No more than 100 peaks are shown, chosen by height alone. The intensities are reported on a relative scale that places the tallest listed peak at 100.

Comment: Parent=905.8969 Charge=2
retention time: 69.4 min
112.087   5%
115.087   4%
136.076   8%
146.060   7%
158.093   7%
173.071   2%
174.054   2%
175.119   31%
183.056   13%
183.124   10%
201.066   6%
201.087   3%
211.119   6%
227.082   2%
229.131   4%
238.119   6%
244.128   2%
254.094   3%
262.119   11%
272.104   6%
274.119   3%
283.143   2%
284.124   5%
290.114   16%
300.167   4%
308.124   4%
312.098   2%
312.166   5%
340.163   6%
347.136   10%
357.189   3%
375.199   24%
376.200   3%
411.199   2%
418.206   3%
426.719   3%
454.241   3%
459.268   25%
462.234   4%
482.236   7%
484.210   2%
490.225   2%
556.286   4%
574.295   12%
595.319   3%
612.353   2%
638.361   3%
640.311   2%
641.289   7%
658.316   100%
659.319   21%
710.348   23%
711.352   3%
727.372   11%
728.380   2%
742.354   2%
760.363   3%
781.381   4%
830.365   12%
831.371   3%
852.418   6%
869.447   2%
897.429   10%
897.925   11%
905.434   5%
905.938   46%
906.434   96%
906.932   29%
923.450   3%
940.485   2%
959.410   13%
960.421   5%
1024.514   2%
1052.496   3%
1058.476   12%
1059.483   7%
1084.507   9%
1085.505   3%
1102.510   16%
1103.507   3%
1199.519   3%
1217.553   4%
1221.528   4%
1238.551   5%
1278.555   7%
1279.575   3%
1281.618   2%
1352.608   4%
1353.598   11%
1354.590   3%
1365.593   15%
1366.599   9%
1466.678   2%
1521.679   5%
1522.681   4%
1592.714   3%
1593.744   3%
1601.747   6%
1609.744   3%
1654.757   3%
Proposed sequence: W[Dioxidation]AGVSGYVEGDPADAER
P(correct): 0.90
Molecular formula: C77H111N21O30 | Monoisotopic mass: 1809.7806 Da | Precursor mass error: -0.7 ppm | Bond coverage: 13 of 16 | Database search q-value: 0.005
Annotation: y1 +R = 175.119; y3 +AE = 375.199; y4 +D = 490.225; y6 +PA = 658.316; y8 +GD = 830.365; y9 +E = 959.410; y10 +V = 1058.476; y11 +Y = 1221.528; y12 +G = 1278.555; y13 +S = 1365.593; y15 +GV = 1521.679; y16 +A = 1592.714; b2 +W[Dioxidation]A = 290.114; b3 +G = 347.136; y1-NH3 = 158.093; y3-H2O = 357.189; y6-H2O = 640.311; y6-NH3 = 641.289; b2-H2O = 272.104; a2 = 262.119; int(AE) = 201.087; int(GVS) = 244.128; int(DPA) = 284.124; int(SGY) = 308.124; R-NH3 immonium = 112.087; Y immonium = 136.076; y3 M+1 = 376.200; y6 M+1 = 659.319; y8 M+1 = 831.371; y9 M+1 = 960.421; y10 M+1 = 1059.483; y13 M+1 = 1366.599; y15 M+1 = 1522.681

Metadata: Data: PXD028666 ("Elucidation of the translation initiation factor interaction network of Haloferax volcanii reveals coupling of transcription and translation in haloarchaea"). Organism of origin: Haloferax volcanii. The sample: material: cytoplasmic extract, nickel affinity eluate; extract: His6-tag co-affinity isolation, tryptic digest. Digest: trypsin. Tandem mass spectra were obtained on LTQ Orbitrap Velos by means of HCD fragmentation.